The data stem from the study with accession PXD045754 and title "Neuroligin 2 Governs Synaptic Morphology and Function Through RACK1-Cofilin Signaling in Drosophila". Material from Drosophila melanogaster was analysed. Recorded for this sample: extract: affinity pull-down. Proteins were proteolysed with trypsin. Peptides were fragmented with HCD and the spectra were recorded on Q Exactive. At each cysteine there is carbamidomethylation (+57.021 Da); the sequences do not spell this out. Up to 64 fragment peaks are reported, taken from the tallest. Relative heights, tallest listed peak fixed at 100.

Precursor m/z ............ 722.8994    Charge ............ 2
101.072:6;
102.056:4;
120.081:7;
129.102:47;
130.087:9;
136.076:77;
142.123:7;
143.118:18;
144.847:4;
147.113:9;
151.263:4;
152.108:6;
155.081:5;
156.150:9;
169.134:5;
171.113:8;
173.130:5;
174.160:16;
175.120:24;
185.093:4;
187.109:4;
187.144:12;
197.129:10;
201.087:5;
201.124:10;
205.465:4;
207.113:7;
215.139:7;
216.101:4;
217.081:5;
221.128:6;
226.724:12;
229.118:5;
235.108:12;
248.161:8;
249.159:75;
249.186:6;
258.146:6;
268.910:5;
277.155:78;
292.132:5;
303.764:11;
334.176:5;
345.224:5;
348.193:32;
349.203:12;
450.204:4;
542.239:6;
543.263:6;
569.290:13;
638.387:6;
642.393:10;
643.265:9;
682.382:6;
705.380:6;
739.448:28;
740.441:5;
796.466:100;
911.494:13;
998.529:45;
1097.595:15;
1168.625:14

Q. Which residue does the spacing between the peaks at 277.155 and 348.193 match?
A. For a gap of 71.038, the match is alanine (A), with residue mass 71.037.

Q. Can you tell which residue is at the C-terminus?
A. Arginine, R.

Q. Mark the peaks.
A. y8 = 796.47, b2 = 277.16, immonium Y = 136.08, a2 = 249.16, y10 = 998.53, b3 = 348.19, y7 = 739.45, y1 = 175.12, int(AV-CO) = 143.12, y11 = 1097.60, y12 = 1168.63, y9 = 911.49, int(YA) = 235.11, y6 = 642.39, int(SL) = 201.12, int(AV) = 171.11, int(YA-CO) = 207.11, int(AVS) = 258.15, int(GP) = 155.08, int(SL-CO) = 173.13, int(YAV) = 334.18, y3 = 345.22, int(VS) = 187.11, int(PS) = 185.09

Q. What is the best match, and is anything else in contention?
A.
  LYAVSDGPPSLAVR	0.90

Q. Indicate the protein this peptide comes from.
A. GST-containing FLYWCH zinc-finger protein (gfzf, Q6NP69), residues 814 to 827.